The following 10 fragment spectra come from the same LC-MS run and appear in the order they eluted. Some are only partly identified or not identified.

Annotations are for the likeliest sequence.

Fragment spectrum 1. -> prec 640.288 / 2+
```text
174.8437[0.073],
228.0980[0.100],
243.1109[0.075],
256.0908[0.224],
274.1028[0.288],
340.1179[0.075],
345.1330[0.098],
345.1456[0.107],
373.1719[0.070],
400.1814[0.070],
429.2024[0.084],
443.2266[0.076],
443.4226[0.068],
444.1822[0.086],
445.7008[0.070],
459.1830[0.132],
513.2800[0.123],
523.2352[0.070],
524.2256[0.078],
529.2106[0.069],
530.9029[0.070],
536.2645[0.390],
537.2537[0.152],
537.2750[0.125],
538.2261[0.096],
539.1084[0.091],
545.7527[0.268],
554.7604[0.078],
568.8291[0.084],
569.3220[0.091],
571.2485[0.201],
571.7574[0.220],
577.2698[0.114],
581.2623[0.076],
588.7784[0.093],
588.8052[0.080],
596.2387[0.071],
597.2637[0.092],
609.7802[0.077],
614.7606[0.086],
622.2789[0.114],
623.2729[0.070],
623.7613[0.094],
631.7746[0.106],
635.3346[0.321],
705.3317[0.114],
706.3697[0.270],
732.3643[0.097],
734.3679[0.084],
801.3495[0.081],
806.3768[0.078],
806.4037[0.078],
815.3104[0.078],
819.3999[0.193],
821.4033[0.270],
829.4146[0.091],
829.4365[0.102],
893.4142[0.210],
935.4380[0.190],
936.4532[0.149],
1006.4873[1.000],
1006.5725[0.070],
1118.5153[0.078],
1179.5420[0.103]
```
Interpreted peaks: 256.09 (b2-H2O); 274.10 (b2); 345.15 (b3); 400.18 (int(NDAV)); 459.18 (b4); 536.26 (y5); 631.77 (precursor-NH3²⁺); 635.33 (y6); 706.37 (y7); 821.40 (y8); 935.44 (y9); 1006.49 (y10); 1118.52 (y11-NH3)
Candidates:
1. [+57.0215]-SEANDAVNSSTK [0.70]

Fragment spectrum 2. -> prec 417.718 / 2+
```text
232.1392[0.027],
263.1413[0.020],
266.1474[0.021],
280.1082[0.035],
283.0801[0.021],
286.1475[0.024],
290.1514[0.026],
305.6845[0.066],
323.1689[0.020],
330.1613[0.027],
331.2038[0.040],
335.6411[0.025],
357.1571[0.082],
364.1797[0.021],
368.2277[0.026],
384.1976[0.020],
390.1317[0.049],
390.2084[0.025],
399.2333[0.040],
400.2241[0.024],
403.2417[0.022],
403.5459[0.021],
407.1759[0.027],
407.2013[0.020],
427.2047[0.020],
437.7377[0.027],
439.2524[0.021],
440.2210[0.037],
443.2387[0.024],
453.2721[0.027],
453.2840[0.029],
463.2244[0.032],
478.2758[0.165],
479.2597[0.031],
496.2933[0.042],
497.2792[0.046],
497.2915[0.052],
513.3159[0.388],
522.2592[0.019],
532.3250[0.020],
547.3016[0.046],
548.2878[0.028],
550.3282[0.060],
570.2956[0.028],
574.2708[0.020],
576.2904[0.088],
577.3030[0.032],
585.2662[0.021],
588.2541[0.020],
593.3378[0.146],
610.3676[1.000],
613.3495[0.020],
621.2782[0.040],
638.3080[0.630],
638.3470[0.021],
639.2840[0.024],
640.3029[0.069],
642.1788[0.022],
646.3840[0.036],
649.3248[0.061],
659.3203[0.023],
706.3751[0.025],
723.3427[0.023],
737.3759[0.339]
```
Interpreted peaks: 232.14 (y2); 331.20 (y3); 357.16 (b3); 407.18 (int(VC[+57.0215]F)); 478.28 (y4); 621.28 (y5-NH3); 638.31 (y5); 737.38 (y6)
Candidates:
1. PVC[+57.0215]FVGR [0.98]
Monoisotopic mass: 833.4218 Da | Explained intensity: 30%

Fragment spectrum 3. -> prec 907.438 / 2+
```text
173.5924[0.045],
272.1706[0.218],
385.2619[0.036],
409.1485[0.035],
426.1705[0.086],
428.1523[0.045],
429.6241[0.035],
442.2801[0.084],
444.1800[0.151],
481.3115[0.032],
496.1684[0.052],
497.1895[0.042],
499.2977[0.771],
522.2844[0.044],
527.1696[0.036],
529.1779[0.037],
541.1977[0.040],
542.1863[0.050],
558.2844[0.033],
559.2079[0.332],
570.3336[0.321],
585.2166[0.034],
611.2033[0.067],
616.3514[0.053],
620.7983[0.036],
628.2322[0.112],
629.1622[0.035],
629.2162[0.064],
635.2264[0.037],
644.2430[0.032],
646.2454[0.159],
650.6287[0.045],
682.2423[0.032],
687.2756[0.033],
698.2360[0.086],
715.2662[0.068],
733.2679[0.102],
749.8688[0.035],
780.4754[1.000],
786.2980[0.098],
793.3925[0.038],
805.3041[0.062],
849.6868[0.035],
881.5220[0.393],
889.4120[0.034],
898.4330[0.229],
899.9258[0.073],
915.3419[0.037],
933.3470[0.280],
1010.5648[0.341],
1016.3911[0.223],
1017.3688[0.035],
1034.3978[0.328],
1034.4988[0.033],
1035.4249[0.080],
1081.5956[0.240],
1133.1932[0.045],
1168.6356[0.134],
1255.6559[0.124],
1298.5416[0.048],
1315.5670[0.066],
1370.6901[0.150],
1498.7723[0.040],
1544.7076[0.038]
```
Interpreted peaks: 272.17 (y2); 385.26 (y3); 426.17 (b5-H2O); 442.28 (y4); 444.18 (b5); 499.30 (y5); 541.20 (b6-H2O); 542.19 (b6-NH3); 559.21 (b6); 570.33 (y6); 628.23 (b7-H2O); 629.22 (b7-NH3); 646.25 (b7); 715.27 (b8-H2O); 733.27 (b8); 749.87 (y15²⁺); 780.48 (y8); 786.30 (b9-H2O); 793.39 (y16²⁺); 881.52 (y9); 898.43 (precursor-H2O²⁺); 915.34 (b10-H2O); 933.35 (b10); 1010.56 (y10); 1016.39 (b11-H2O); 1017.37 (b11-NH3); 1034.40 (b11); 1081.60 (y11); 1168.64 (y12); 1255.66 (y13); 1298.54 (b14-NH3); 1315.57 (b14); 1370.69 (y14); 1498.77 (y15)
Candidates:
1. [+57.0215]-GGGSQDSSAETPLAGGLPR [0.30]

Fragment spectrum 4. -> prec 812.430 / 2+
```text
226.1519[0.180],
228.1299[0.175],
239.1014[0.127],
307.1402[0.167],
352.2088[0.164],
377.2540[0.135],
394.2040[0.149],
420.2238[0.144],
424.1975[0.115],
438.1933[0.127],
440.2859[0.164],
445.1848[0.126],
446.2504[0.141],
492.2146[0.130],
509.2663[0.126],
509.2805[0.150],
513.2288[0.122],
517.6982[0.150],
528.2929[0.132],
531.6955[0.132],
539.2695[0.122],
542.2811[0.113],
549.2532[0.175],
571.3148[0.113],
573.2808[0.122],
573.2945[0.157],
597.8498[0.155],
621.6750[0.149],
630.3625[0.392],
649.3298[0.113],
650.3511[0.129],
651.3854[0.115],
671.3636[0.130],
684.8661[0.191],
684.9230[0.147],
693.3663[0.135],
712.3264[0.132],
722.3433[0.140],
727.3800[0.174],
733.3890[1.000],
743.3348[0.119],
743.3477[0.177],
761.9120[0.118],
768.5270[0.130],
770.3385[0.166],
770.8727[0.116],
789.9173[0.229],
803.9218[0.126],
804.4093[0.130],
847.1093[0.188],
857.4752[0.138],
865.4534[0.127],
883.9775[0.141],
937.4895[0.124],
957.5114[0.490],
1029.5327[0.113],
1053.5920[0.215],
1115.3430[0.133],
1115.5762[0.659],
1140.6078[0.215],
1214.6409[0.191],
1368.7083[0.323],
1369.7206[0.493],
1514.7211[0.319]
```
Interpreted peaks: 228.13 (a2); 307.14 (y2); 420.22 (y3); 509.27 (b5); 630.36 (y5); 649.33 (b7-H2O); 684.87 (y13²⁺); 733.39 (y14²⁺); 803.92 (precursor-NH3²⁺); 865.45 (b9); 957.51 (y8); 1115.58 (y10); 1214.64 (y11); 1368.71 (y13); 1369.72 (y13 iso1)
Candidates:
1. [+57.0215]-TPPGVSAPTEPLLC[+57.0215]K [0.75]

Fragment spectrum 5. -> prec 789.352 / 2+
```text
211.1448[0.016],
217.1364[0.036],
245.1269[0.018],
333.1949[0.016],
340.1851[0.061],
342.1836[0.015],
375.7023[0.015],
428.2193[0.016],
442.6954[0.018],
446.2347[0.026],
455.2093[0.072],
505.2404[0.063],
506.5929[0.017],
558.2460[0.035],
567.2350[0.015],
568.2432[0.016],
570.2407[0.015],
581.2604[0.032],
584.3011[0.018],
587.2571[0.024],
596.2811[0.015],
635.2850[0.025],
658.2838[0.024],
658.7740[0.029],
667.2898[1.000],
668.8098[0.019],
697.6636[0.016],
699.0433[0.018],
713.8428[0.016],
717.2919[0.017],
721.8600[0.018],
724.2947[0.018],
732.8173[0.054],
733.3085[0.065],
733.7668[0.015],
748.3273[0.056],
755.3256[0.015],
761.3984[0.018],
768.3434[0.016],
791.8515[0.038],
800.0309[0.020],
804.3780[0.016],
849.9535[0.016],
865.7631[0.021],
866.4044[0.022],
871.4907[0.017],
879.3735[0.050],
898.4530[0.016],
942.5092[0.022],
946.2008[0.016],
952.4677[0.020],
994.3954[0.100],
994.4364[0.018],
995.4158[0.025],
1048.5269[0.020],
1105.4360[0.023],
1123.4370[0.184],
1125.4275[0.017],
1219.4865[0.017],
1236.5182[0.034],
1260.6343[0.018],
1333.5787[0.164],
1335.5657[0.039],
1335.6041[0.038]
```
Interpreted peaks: 211.14 (int(PL)); 217.14 (a2); 340.19 (int(PLE)); 342.18 (b3); 505.24 (y4); 658.28 (y11-H2O²⁺); 658.77 (y11-NH3²⁺); 667.29 (y11²⁺); 724.29 (y12-NH3²⁺); 732.82 (y12²⁺); 748.33 (y6); 879.37 (y7); 994.40 (y8); 1105.44 (y9-H2O); 1123.44 (y9); 1219.49 (y10-NH3); 1236.52 (y10); 1333.58 (y11)
Candidates:
1. IMPLEDMNEFTTH [0.99]
Monoisotopic mass: 1576.6902 Da | Explained intensity: 66%

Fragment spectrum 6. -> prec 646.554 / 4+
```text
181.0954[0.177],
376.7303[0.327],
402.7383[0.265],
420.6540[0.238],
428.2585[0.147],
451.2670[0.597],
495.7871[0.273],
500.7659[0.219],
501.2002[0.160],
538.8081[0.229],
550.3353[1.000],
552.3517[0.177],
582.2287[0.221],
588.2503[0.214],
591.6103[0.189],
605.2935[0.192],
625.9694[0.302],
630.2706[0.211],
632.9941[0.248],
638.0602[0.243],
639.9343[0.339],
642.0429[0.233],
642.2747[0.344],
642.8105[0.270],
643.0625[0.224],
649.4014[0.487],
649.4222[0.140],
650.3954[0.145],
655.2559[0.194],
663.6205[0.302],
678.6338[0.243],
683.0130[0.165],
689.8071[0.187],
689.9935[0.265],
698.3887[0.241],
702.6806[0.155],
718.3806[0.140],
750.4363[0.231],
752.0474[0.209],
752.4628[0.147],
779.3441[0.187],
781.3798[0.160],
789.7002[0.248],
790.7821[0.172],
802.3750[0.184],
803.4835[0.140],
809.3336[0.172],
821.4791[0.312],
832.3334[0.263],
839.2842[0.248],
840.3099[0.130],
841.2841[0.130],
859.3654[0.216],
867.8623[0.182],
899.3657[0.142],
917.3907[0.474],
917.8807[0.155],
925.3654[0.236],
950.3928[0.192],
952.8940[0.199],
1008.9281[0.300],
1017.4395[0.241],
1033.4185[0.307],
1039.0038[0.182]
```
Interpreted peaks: 402.74 (y7-NH3²⁺); 451.27 (y3); 495.79 (y9-NH3²⁺); 538.81 (y10-H2O²⁺); 550.34 (y4); 642.04 (precursor-H2O⁴⁺); 649.40 (y5); 803.48 (y7-H2O); 821.48 (y7); 832.33 (b15²⁺); 839.28 (b8); 917.39 (b17²⁺); 1008.93 (b19-NH3²⁺); 1017.44 (b19²⁺)
Candidates:
1. SENLGQGDKPDYFSSVATVVYLR with a calcium ion in place of two protons (+37.947 Da) (unlocalised) [0.40]

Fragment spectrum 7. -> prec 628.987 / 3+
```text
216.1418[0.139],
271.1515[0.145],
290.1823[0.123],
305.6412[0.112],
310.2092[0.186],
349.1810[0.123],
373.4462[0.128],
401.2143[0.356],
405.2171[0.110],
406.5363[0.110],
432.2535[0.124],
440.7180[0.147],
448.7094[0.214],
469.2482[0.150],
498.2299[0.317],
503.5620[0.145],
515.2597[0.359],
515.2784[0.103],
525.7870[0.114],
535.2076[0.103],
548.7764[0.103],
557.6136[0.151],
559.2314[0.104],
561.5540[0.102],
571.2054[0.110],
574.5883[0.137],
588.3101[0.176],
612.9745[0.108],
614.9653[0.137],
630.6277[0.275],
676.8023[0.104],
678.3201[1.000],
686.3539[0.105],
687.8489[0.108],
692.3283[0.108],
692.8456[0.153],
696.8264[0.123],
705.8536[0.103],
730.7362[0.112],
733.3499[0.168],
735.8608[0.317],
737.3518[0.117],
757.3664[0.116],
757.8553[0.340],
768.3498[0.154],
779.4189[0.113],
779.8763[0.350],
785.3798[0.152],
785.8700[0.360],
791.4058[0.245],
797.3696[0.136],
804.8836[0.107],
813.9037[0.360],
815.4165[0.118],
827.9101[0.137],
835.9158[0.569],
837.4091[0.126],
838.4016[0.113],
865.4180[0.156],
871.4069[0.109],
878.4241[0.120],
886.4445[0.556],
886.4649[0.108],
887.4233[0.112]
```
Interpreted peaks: 310.21 (b3-H2O); 401.21 (y3); 498.23 (y4-NH3); 515.26 (y4); 557.61 (y14³⁺); 678.32 (y5); 735.86 (y12²⁺); 791.41 (y6); 835.92 (y14²⁺); 886.44 (y15²⁺)
Candidates:
1. ITISSLQDLTLYNPER with a sodium ion in place of a proton (+21.982 Da) (unlocalised) [0.40]

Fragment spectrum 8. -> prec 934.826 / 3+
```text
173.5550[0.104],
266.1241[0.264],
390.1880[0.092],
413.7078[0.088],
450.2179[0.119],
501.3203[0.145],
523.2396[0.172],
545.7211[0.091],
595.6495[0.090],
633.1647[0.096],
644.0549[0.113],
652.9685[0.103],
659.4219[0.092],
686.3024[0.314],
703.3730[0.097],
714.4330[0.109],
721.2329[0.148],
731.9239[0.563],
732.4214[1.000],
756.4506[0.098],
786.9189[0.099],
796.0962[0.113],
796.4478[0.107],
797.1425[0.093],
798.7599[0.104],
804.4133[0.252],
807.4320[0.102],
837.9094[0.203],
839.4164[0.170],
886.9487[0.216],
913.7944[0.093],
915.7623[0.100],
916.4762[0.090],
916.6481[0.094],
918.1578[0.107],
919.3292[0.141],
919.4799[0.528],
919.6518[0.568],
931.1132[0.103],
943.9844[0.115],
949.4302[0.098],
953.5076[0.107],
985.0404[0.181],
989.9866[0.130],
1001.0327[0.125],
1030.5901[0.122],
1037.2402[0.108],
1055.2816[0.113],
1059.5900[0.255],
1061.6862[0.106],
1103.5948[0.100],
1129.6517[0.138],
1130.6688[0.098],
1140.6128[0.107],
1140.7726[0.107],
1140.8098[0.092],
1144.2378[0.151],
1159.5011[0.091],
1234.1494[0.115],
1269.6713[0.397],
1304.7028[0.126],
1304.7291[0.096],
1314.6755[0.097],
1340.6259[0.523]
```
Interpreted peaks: 266.12 (b2); 501.32 (y4); 523.24 (b4); 659.42 (int(PHVVLL)); 686.30 (b5); 703.37 (y6); 731.92 (y13²⁺); 732.42 (y13²⁺ iso1); 804.41 (y7); 886.95 (b15²⁺); 1030.59 (y9); 1129.65 (y10); 1140.61 (y20²⁺); 1304.70 (y23²⁺); 1314.68 (b23²⁺); 1340.63 (b11)
Candidates:
1. H[+57.0215]AAWYPSEILDPHVVLLTSDNVIR [0.20]
2. [+57.0215]-HAAWYPSEILDPHVVLLTSDNVIR [0.20]
Localization is not certain.

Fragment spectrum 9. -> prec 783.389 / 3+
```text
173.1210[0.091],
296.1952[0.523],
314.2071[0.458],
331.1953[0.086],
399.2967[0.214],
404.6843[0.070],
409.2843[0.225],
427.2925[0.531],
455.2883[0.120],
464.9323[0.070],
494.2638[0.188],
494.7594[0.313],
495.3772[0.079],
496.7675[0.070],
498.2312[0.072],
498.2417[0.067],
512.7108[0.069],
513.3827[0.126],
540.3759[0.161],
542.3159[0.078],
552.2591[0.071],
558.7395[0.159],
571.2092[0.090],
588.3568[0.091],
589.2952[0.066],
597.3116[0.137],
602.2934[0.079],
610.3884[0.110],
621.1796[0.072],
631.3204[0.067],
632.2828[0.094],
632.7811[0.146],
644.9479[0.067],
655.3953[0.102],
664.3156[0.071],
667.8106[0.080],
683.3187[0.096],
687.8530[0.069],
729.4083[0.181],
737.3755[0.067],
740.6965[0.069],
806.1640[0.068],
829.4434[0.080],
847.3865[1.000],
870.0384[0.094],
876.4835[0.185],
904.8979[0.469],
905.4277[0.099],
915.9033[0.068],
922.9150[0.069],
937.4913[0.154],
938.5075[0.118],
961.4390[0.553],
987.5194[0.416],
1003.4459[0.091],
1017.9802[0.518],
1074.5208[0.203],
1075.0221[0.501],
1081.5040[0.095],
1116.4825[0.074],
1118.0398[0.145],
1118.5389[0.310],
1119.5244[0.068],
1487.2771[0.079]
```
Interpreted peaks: 296.20 (b3-H2O); 314.21 (b3); 399.30 (a4); 409.28 (b4-H2O); 427.29 (b4); 455.29 (int(LLLD)); 498.24 (y3); 540.38 (b5); 597.31 (y4); 655.40 (b6); 847.39 (y14²⁺); 904.90 (y15²⁺); 961.44 (y16²⁺); 1017.98 (y17²⁺); 1074.52 (y18²⁺); 1075.02 (y18²⁺ iso1); 1118.04 (y19²⁺); 1118.54 (y19²⁺ iso1)
Candidates:
1. ISLLLDPGSFVESDMFVEH[+57.0215]R [0.35]
2. ISLLLDPGSFVESDMFVE[+57.0215]HR [0.05]
Localization is not certain.

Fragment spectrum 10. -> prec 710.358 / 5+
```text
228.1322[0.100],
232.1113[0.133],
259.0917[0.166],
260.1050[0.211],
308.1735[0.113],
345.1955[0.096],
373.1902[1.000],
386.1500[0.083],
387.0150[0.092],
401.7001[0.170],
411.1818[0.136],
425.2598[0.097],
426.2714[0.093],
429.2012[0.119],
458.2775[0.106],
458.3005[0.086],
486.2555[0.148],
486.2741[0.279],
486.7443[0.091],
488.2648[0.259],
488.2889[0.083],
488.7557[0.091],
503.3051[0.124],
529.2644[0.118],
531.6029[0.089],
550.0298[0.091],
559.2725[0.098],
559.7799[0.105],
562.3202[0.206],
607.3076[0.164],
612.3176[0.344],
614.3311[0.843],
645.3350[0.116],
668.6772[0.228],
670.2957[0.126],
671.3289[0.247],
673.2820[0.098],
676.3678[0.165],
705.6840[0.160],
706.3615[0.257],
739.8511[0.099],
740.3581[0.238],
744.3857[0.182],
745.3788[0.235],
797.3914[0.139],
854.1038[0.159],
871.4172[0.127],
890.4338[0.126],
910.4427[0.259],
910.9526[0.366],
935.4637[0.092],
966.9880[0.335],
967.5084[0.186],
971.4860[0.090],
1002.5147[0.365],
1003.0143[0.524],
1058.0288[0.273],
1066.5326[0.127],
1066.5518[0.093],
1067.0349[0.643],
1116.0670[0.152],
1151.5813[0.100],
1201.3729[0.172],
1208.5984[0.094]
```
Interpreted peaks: 228.13 (int(VQ)); 232.11 (a2); 259.09 (int(EE)); 260.11 (b2); 345.20 (a3); 373.19 (b3); 425.26 (y3); 426.27 (int(ALIQ)); 429.20 (int(VEEA)); 458.28 (a4); 486.27 (b4); 488.26 (y8²⁺); 562.32 (y4); 607.31 (y15³⁺); 614.33 (b5); 668.68 (y17³⁺); 671.33 (y11²⁺); 676.37 (y5); 739.85 (y12²⁺); 744.39 (y19³⁺); 745.38 (b6); 854.10 (y22³⁺); 871.42 (b8-H2O); 910.44 (y15²⁺); 910.95 (y15²⁺ iso1); 966.99 (y16²⁺); 971.49 (b9-NH3); 1002.51 (y17²⁺); 1003.01 (y17²⁺ iso1); 1058.03 (y18-NH3²⁺); 1066.53 (y18²⁺); 1116.07 (y19²⁺); 1151.58 (y20²⁺)
Candidates:
1. [+57.0215]-MALIQMGSVEEAVQALIDLHNHDLGENHHLR [0.75]

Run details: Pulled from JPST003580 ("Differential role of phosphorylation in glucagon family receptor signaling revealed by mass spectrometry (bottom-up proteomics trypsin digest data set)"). The sample is from Homo sapiens. Sample conditions: strain: FreeStyle 293-F; material: cells; treatment: biotinylated GCGR antagonist; dose: 1 µM; time: 10 min. Cleaved with trypsin.